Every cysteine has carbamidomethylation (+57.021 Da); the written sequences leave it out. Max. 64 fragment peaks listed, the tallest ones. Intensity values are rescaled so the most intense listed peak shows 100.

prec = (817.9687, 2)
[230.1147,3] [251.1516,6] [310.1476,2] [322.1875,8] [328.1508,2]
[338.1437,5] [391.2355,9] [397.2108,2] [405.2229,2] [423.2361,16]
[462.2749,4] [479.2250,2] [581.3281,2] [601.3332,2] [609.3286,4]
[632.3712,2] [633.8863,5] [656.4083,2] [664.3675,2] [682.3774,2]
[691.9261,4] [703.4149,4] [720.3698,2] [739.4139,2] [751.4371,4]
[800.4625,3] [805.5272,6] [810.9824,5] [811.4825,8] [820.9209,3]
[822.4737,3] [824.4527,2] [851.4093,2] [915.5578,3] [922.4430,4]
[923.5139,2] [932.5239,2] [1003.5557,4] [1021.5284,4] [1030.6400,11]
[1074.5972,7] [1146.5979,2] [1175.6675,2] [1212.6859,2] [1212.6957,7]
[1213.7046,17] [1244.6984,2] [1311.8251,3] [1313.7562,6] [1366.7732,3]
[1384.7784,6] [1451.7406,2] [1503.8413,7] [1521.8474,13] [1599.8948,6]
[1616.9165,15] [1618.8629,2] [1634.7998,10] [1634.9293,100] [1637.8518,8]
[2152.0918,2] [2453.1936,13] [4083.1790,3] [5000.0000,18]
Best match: LHATPEAVLAAVAPFK
Confidence: very high
Modified residues: none
Chemical formula: C77H123N19O20
Theoretical neutral mass: 1633.9192 Da
Matched intensity: 53%
Bonds covered: 10 of 15
Measured neutral mass: 1633.923 Da
Fragment annotation:
[230.1147,3][?] [251.1516,6][b2] [310.1476,2][?] [322.1875,8][b3] [328.1508,2][internal TPE]
[338.1437,5][?] [391.2355,9][y3] [397.2108,2][internal PEAV] [405.2229,2][b4-H2O] [423.2361,16][b4]
[462.2749,4][y4] [479.2250,2][?] [581.3281,2][internal PEAVLA] [601.3332,2][?] [609.3286,4][?]
[632.3712,2][y6] [633.8863,5][?] [656.4083,2][?] [664.3675,2][?] [682.3774,2][?]
[691.9261,4][?] [703.4149,4][y7] [720.3698,2][b7] [739.4139,2][?] [751.4371,4][?]
[800.4625,3][?] [805.5272,6][?] [810.9824,5][?] [811.4825,8][?] [820.9209,3][?]
[822.4737,3][?] [824.4527,2][?] [851.4093,2][?] [915.5578,3][y9] [922.4430,4][?]
[923.5139,2][?] [932.5239,2][b9] [1003.5557,4][b10] [1021.5284,4][?] [1030.6400,11][?]
[1074.5972,7][b11] [1146.5979,2][?] [1175.6675,2][?] [1212.6859,2][?] [1212.6957,7][y12]
[1213.7046,17][?] [1244.6984,2][b13] [1311.8251,3][?] [1313.7562,6][y13] [1366.7732,3][y14-H2O]
[1384.7784,6][y14] [1451.7406,2][?] [1503.8413,7][y15-H2O] [1521.8474,13][y15] [1599.8948,6][?]
[1616.9165,15][?] [1618.8629,2][?] [1634.7998,10][?] [1634.9293,100][parent] [1637.8518,8][?]
[2152.0918,2][?] [2453.1936,13][?] [4083.1790,3][?] [5000.0000,18][?]

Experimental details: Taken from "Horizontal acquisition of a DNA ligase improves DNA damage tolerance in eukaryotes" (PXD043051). Species sampled: Adineta vaga. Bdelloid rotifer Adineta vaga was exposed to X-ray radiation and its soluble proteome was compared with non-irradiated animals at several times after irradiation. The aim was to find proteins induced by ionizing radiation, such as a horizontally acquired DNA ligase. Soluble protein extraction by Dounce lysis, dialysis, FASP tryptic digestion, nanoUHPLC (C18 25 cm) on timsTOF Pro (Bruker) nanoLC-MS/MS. Sample details: material: whole animal soluble protein extract. Enzyme: trypsin. The instrument used was timsTOF Pro.